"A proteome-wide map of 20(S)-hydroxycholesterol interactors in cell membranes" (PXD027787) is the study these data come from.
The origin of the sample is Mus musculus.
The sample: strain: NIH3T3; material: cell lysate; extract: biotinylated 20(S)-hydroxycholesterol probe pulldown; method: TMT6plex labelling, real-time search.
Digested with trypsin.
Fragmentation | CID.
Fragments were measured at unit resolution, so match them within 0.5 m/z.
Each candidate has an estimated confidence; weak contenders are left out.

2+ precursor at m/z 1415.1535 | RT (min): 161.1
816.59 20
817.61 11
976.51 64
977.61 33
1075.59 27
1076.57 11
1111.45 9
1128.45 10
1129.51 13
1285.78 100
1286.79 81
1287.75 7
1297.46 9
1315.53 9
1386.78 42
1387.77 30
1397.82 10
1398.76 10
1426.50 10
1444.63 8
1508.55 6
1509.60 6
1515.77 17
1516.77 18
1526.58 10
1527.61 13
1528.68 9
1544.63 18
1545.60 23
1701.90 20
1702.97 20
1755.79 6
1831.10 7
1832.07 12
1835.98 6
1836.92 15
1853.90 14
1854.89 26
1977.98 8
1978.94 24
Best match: TNDC(+57.02)DFVFEWETPIVC(+57.02)PDEVK(+229.16), probability 90%
Modified residues: carbamidomethylation on C4, carbamidomethylation on C16 and a TMT 6/10/11-plex tag on K21
Monoisotopic mass: 2828.2876 Da
Bonds covered: 9 of 20
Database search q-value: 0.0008
Protein: Cation-independent mannose-6-phosphate receptor (Igf2r, Q07113)
Protein positions: 1773-1793
Organism: Mus musculus
Explained peaks:
  816.59 y5
  817.61 y5 isotope
  976.51 y6
  977.61 y6 isotope
  1075.59 y7
  1076.57 y7 isotope
  1111.45 b9-NH3
  1128.45 b9
  1285.78 y9
  1286.79 y9 isotope
  1297.46 b10-NH3
  1386.78 y10
  1387.77 y10 isotope
  1426.50 b11-NH3
  1515.77 y11
  1526.58 b12-H2O
  1527.61 b12-NH3
  1528.68 b12-NH3 isotope
  1544.63 b12
  1701.90 y12
  1702.97 y12 isotope
  1831.10 y13
  1835.98 b15-H2O
  1853.90 b15
  1977.98 y14